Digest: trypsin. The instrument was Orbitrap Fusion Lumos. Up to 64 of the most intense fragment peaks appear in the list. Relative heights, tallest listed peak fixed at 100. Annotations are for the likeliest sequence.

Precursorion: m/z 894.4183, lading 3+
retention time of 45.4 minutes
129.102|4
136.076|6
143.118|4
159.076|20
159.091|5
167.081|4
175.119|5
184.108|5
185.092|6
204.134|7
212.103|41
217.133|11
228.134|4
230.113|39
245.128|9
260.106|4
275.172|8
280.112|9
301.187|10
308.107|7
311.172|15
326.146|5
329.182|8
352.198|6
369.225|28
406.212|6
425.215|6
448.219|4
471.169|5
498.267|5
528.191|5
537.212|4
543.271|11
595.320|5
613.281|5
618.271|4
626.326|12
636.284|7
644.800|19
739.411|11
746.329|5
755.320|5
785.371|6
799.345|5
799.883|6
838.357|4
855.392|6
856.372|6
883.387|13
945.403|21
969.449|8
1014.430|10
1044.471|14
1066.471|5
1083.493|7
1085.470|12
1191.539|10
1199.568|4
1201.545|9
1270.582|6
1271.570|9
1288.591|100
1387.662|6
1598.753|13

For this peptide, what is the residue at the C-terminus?
Residue: lysine (K).

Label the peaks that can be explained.
129.102 [y1-H2O]; 136.076 [imm(Y)]; 159.076 [b2]; 204.134 [y2]; 212.103 [b3-H2O]; 217.133 [int. PF-CO]; 228.134 [int. IN]; 230.113 [b3]; 245.128 [int. PF]; 260.106 [int. VC[Carbamidomethyl]]; 275.172 [y3]; 280.112 [int. C[Carbamidomethyl]F-CO]; 301.187 [a4]; 308.107 [int. C[Carbamidomethyl]F]; 311.172 [b4-H2O]; 326.146 [int. NPN]; 329.182 [b4]; 406.212 [y4]; 425.215 [int. NPNV]; 448.219 [int. YGIN]; 471.169 [int. C[Carbamidomethyl]FY]; 528.191 [int. C[Carbamidomethyl]FYG]; 543.271 [y5]; 618.271 [b6-H2O]; 636.284 [b6]; 644.800 [y11(2+)]; 746.329 [int. PFVC[Carbamidomethyl]NQ]; 785.371 [y7]; 799.345 [b7]; 799.883 [y14(2+)]; 838.357 [b8-H2O]; 856.372 [b8]; 945.403 [y8]; 969.449 [b9]; 1044.471 [y9]; 1066.471 [b10-NH3]; 1083.493 [b10]; 1191.539 [y10]; 1271.570 [y11-NH3]; 1288.591 [y11]; 1387.662 [y12]; 1598.753 [y14]

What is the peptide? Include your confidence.
TGAVC[Carbamidomethyl]FYGINPNVPFVC[Carbamidomethyl]NQHMAGK
Reliability: 99%

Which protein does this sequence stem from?
Uncharacterized protein (PIOMA14_II_0622, A0A0S3UNT0), residues 213 to 236 (not unique: other genes encoding it, 10).

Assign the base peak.
That's y11 at m/z 1288.591, in other words the last 11 residues (PFVCNQHMAGK), charge 1+.

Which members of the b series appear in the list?
b2, b3, b4, b6, b7, b8, b9 and b10.